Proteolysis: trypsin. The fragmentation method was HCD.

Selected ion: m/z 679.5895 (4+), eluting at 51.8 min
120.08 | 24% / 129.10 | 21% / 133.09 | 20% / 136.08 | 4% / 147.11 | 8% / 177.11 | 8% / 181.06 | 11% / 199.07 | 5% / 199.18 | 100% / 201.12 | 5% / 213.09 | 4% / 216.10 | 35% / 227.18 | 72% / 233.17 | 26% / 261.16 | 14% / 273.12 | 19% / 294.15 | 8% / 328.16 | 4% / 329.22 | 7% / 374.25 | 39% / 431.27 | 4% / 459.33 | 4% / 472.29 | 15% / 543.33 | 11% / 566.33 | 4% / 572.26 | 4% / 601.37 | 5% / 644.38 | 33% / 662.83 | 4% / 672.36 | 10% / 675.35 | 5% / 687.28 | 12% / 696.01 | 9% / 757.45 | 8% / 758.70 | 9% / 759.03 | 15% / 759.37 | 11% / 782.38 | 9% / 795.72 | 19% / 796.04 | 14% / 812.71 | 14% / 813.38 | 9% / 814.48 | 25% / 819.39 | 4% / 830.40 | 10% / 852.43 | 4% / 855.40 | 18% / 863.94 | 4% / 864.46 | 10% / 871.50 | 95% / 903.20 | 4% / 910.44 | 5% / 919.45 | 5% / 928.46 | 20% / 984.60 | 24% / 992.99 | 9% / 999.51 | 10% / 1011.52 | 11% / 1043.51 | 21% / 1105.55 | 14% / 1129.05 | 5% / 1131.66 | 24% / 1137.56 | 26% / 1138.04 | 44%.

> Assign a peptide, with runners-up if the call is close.
LLSQGMTEEEEDKLLALKDFMM[Oxidation]K
Certainty: 0.85
Not ruled out: LLSQGMTEEEEDKLLALKDFM[Oxidation]MK, probability 0.10

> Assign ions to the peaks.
{"199.18": "a2", "227.18": "b2", "1137.56": "y19++", "120.08": "imm F", "1043.51": "y17++", "129.10": "y1-H2O", "928.46": "y7", "273.12": "internal-SQG", "1105.55": "y19-CH4SO++", "687.28": "y5", "1011.52": "y17-CH4SO++", "830.40": "y21+++", "999.51": "y8", "992.99": "y16++", "758.70": "y19+++", "696.01": "y17+++", "294.15": "y2", "147.11": "y1", "1129.05": "y19-NH3++", "572.26": "y4", "863.94": "y14++"}